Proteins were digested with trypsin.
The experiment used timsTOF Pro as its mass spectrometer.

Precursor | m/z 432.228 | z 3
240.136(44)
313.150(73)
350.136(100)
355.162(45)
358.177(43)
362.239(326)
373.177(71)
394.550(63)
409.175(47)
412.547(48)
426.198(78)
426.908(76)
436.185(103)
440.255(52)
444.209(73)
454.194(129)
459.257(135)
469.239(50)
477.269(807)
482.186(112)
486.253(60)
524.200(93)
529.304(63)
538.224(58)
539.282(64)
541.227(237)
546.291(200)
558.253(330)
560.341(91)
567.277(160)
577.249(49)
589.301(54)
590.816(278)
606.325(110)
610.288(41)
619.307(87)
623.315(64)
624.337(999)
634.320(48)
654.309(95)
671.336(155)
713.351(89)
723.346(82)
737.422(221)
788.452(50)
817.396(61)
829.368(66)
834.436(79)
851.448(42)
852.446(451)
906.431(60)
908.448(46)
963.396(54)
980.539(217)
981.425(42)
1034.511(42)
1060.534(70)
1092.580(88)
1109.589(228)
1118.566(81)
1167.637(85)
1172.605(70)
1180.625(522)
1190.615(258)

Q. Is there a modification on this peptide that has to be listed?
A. No modification to report.

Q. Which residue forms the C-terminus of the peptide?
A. K, lysine.

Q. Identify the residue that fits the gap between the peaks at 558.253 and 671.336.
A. The distance between the peaks is 113.083, which fits the residue mass of leucine or isoleucine (L/I), 113.084.

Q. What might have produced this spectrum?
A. NAEKDIFDSKK
Probability: 99%

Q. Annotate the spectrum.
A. {"internal FDS": 350.136, "y3": 362.239, "b4-NH3": 426.198, "internal AEKD": 444.209, "y4-H2O": 459.257, "y4": 477.269, "b5-NH3": 541.227, "y9-H2O(2+)": 546.291, "b5": 558.253, "y10(2+)": 590.816, "y5-H2O": 606.325, "y5": 624.337, "b6-NH3": 654.309, "b6": 671.336, "y6": 737.422, "y7-H2O": 834.436, "y7": 852.446, "y8": 980.539, "y9": 1109.589, "y10": 1180.625}
Likely also present: KLEHDIDGLKK, charge 3, m/z 432.58; its peaks: y5 560.341, b5 623.315, y7 788.452, b8 908.448, y10 1167.637